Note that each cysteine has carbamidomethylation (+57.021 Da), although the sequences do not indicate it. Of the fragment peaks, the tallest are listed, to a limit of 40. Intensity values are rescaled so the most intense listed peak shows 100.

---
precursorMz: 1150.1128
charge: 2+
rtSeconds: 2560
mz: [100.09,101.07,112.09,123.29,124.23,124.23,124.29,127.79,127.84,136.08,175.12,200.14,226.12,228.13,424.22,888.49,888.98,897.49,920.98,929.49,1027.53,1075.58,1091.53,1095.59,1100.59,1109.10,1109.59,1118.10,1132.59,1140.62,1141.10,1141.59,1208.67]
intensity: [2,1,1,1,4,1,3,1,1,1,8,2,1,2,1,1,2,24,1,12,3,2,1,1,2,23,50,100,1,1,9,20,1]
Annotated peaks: a(1) at 101.07; immonium R-NH3 at 112.09; y(1) at 175.12; a(2) at 200.14; b(2) at 228.13; b(4)-H2O at 424.22; y(16)-CH4SO++ at 897.49; y(16)-NH3++ at 920.98; y(16)++ at 929.49; y(18)-H2O++ at 1027.53; y(9) at 1091.53; b(10) at 1095.59; parent-CH4SO++ at 1118.10; y(10)-CH4SO at 1140.62; parent-H2O++ at 1141.10; parent-NH3++ at 1141.59; b(11) at 1208.67
Interpretation: QVVDQQLAGRLPWSTGLQM(+15.99)R
Match probability: 0.90
Modified residues: oxidation on M19
Monoisotopic mass: 2298.1903 Da
Precursor error: +9.0 ppm
Intensity explained: 66%
Bond coverage: 5 of 19
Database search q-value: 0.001
Observed mass: 2298.211 Da

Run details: Canvas samples extracted in GuHCl/TCEP/CAA/Tris at 80°C, LysC then trypsin digestion, C18 stage-tip cleanup; nanoLC C18 77 min gradient, DDA on Q Exactive HF (pilot top12, main top10) or Q Exactive HF-X. The sample: material: painting ground layer (canvas). The protein sample was treated with trypsin for digestion. Instrument: Q Exactive HF; fragmentation: HCD.